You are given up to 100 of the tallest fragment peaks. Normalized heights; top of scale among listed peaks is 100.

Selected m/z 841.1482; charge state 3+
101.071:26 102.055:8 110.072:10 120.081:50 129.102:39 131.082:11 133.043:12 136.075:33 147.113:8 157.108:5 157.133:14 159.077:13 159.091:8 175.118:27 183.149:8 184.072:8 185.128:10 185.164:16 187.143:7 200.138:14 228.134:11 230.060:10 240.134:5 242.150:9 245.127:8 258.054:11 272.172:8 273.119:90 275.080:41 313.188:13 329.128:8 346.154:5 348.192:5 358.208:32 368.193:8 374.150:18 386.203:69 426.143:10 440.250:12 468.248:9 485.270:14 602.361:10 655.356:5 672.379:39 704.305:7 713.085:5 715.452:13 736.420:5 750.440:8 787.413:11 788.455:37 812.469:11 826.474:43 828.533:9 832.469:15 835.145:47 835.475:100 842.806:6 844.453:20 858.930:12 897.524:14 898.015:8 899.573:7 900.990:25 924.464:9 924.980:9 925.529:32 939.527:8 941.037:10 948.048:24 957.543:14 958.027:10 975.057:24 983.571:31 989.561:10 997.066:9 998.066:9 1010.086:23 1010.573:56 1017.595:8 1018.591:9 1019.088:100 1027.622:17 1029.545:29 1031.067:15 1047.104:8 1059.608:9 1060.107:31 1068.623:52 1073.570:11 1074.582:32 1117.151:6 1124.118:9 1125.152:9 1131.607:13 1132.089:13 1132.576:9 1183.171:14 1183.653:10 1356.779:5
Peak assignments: y1+ at 175.12, y2+ at 272.17, y6+ at 672.38, y7+ at 787.41, y14++ at 812.47, y16++ at 897.52, y17++ at 948.05, y18++ at 983.57, y19++ at 1019.09, y20++ at 1068.62, y21++ at 1125.15, y21+++ at 750.44, y22+++ at 788.46, b2+ at 159.08, b3+ at 273.12, b4+ at 386.20, b5+ at 485.27, b18++ at 925.53, y1-H2O+ at 157.11, y6-NH3+ at 655.36, y15-NH3++ at 832.47, y17-NH3++ at 939.53, y18-NH3++ at 975.06, y19-H2O++ at 1010.09, y19-NH3++ at 1010.57, y20-H2O++ at 1059.61, y20-NH3++ at 1060.11, b4-H2O+ at 368.19, b5-NH3+ at 468.25, a2+ at 131.08, a3+ at 245.13, a4+ at 358.21, p-H2O+++ at 835.15, p-NH3+++ at 835.48, internal AI-CO at 157.13, internal AI at 185.13, internal NL-CO at 200.14, internal NL at 228.13, internal VAA at 242.15
Shortlist: {"SANLVAATLGAILNRLRDNKGTPR": "99%"}
Monoisotopic mass: 2520.4249 Da; Error: -0.8 ppm; Share of listed intensity explained: 56%; Cleavages seen: 12 of 23; Protein match: Hexokinase-1 (HK1, P19367); Organism: Homo sapiens; Observed mass: 2520.423 Da; Order not fixed by the main ion series: S1-A2, L9-G10, A11-R17, N19-T22
Further peaks fit a co-eluting peptide: C(cam)NVSFLLSEDGSGKGAALITAVGVR, charge 3, m/z 841.10; its peaks: b2+ at 275.08, b3+ at 374.15, y6+ at 602.36, y8+ at 828.53, y11+ at 1027.62

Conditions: Sample: Homo sapiens. The sample: material: ejaculated spermatozoa. Enzymatic digestion was performed using trypsin. The method of fragmentation was HCD.